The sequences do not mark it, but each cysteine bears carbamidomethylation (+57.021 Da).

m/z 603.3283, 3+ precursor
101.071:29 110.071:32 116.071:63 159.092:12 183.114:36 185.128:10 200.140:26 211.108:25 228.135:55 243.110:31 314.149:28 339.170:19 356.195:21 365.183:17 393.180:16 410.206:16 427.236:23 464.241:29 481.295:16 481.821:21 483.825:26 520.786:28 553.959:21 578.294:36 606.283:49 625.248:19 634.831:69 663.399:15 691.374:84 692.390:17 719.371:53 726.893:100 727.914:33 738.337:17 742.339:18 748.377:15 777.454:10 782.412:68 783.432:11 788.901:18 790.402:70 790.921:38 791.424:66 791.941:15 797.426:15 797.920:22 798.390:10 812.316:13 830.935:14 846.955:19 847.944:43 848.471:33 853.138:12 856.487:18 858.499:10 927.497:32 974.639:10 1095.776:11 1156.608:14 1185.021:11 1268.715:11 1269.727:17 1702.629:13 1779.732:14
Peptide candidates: {"LNQALLDLHALGSARTD": 0.99}
Mods: none
Molecular formula: C77H130N24O26
Calculated monoisotopic mass: 1806.9588 Da
Bonds covered: 11 of 16
Protein's organism: Homo sapiens
Neutral mass: 1806.963 Da
Residues whose order the peaks leave open: G12-D17
Assigned peaks:
imm(Q) 101.071
imm(H) 110.071
int. AL 185.128
a2 200.140
b2-17 211.108
b2 228.135
int. NQ 243.110
int. NQA 314.149
b3-17 339.170
b3 356.195
b4-17 410.206
b4 427.236
y9(2+) 464.241
y10(2+) 520.786
y11(2+) 578.294
y6 606.283
y12(2+) 634.831
y13(2+) 691.374
y7 719.371
y14(2+) 726.893
y15-17(2+) 782.412
y8 790.402
y15(2+) 790.921
y15(2+)+i 791.424
y16(2+) 847.944

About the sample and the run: The analysed material came from Homo sapiens. The fragmentation method was HCD.